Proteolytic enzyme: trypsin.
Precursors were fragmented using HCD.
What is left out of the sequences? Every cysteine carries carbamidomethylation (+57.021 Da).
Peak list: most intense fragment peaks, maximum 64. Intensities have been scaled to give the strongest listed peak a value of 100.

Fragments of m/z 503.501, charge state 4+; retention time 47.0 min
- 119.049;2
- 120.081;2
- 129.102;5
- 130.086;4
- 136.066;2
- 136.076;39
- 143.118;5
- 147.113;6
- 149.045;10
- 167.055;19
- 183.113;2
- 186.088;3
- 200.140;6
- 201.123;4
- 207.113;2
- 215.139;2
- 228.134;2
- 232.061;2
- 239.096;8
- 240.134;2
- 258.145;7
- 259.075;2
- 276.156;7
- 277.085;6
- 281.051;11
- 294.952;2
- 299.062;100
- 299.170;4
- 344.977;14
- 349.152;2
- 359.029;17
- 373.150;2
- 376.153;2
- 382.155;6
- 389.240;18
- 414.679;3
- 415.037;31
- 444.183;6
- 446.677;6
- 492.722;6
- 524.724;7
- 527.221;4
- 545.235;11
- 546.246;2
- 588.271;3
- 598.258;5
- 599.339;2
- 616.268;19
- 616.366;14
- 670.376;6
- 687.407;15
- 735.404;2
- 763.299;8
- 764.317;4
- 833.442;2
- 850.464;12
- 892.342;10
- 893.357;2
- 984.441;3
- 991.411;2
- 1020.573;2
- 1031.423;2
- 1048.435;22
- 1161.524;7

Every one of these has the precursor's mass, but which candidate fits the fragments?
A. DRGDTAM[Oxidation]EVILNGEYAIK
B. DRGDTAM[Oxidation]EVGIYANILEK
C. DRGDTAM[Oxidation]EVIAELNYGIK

Answer: B
A count of matched b and y ions gives 10 for A, 18 for B and 11 for C.

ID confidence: 99%
Annotated peaks: 129.102 [y_1-H2O+] | 130.086 [y_1-NH3+] | 136.076 [Imm-Y] | 147.113 [y_1+] | 186.088 [int. AN] | 200.140 [int. NI-CO] | 228.134 [int. NI] | 258.145 [y_2-H2O+] | 259.075 [int. M[Oxidation]E-H2O] | 276.156 [y_2+] | 277.085 [int. M[Oxidation]E] | 299.170 [int. ANI] | 349.152 [int. YAN] | 373.150 [b_7-H2O++] | 376.153 [int. M[Oxidation]EV] | 382.155 [b_7++] | 389.240 [y_3+] | 444.183 [b_4+] | 446.677 [b_8++] | 524.724 [b_10++] | 527.221 [b_5-H2O+] | 545.235 [b_5+] | 588.271 [a_6+] | 598.258 [b_6-H2O+] | 599.339 [y_5-NH3+] | 616.268 [b_6+] | 616.366 [y_5+] | 670.376 [y_6-NH3+] | 687.407 [y_6+] | 763.299 [b_7+] | 833.442 [y_7-NH3+] | 850.464 [y_7+] | 892.342 [b_8+] | 984.441 [b_10-CH4SO+] | 991.411 [b_9+] | 1020.573 [y_9+] | 1031.423 [b_10-NH3+] | 1048.435 [b_10+] | 1161.524 [b_11+]